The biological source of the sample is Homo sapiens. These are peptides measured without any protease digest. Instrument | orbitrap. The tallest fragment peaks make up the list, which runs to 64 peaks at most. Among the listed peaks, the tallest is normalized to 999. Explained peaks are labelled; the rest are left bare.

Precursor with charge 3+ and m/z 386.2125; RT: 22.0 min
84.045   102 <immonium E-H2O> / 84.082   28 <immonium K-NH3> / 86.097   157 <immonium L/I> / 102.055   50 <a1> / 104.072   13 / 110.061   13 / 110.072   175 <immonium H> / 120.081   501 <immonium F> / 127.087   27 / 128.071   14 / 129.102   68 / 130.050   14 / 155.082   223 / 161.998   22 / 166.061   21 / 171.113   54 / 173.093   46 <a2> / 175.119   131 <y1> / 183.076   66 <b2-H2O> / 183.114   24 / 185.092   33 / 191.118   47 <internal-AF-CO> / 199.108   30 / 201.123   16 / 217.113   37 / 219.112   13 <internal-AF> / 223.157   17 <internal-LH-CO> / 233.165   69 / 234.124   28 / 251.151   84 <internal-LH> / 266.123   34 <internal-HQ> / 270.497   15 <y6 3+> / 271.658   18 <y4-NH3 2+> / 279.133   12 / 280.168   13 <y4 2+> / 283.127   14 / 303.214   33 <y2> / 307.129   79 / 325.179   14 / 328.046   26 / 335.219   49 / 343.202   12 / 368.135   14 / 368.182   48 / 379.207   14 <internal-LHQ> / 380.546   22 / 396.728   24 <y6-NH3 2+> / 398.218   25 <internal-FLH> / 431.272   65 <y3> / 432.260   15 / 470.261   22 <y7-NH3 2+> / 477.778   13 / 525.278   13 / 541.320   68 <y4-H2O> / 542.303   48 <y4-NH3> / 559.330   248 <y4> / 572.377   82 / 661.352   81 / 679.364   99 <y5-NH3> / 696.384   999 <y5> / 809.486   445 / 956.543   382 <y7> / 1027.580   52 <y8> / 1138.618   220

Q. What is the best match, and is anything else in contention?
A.
  EAFLHQQKR [confident]